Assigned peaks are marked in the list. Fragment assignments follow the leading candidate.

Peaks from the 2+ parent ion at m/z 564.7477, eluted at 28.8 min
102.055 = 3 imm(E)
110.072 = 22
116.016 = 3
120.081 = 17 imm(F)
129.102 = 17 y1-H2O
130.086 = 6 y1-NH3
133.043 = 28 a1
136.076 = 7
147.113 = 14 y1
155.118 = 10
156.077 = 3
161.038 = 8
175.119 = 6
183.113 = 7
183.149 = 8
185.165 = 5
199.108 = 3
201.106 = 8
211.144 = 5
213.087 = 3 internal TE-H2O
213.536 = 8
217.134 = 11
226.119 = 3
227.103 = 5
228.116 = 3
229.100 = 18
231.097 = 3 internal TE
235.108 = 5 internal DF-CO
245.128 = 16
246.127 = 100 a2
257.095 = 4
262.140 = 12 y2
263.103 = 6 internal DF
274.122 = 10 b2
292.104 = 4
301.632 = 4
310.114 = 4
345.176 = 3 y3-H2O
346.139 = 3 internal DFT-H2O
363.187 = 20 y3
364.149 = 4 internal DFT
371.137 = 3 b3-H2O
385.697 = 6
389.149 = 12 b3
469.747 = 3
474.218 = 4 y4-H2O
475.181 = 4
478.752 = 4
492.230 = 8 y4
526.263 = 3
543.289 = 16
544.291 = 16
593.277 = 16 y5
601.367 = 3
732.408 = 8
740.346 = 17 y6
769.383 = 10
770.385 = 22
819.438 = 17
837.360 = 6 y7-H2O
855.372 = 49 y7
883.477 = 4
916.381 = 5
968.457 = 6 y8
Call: C[+57.0215]LDFTETDK, secure
PTMs: carbamidomethylation on C1 | Calculated monoisotopic mass: 1127.4805 Da | Explained intensity: 56% | Bonds covered: 8 of 8 | Measured neutral mass: 1127.481 Da | Stretches of unproven order: none

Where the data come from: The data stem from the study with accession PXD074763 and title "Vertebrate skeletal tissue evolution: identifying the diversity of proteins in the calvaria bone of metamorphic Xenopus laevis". organism=Xenopus laevis. The study characterises the protein composition of calvaria (frontoparietal) bone from metamorphic Xenopus laevis tadpoles, to compare variation between sister proteins produced by gene duplication. Bone matrix proteins were extracted sequentially with guanidine (E1) and then EDTA (E2) and analysed by shotgun proteomics. Experimental condition: material: calvaria bone (frontoparietal); time: stage NF60 (metamorphic tadpole). The digest was prepared with trypsin. Mass spectrometer Q Exactive HF-X, fragmentation HCD.